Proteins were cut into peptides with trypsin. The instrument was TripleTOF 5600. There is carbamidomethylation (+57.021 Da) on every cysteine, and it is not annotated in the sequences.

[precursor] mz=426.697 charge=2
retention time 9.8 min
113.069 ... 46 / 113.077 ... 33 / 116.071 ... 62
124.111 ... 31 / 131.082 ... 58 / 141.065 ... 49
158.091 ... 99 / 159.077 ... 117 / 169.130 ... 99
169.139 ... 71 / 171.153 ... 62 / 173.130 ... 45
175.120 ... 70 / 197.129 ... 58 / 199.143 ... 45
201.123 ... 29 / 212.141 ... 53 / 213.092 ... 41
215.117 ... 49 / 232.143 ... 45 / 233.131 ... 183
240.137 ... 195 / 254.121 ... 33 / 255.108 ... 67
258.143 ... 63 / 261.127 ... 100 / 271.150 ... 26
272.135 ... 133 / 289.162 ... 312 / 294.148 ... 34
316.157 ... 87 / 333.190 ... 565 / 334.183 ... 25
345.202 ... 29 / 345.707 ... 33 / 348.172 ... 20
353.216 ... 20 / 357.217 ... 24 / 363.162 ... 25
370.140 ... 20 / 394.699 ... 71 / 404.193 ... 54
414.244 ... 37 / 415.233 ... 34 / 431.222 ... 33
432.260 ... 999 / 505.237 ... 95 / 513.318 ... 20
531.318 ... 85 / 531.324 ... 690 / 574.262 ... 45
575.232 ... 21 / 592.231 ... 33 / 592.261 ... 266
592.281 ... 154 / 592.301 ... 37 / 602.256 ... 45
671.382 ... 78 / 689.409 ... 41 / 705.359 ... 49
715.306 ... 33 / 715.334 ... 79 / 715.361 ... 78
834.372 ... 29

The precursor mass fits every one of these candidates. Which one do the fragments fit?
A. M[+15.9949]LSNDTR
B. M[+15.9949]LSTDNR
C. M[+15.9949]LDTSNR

M[+15.9949]LSTDNR, listed as B. b and y ion matches: 5 for A, 7 for B and 5 for C.

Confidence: confident
Interpreted peaks: 158.091 [y1-NH3]; 175.120 [y1]; 197.129 [b2-CH4SO]; 233.131 [a2]; 261.127 [b2]; 271.150 [y2-H2O]; 272.135 [y2-NH3]; 289.162 [y2]; 394.699 [precursor-CH4SO^2]; 404.193 [y3]; 505.237 [y4]; 574.262 [y5-H2O]; 575.232 [y5-NH3]; 592.261 [y5]; 705.359 [y6]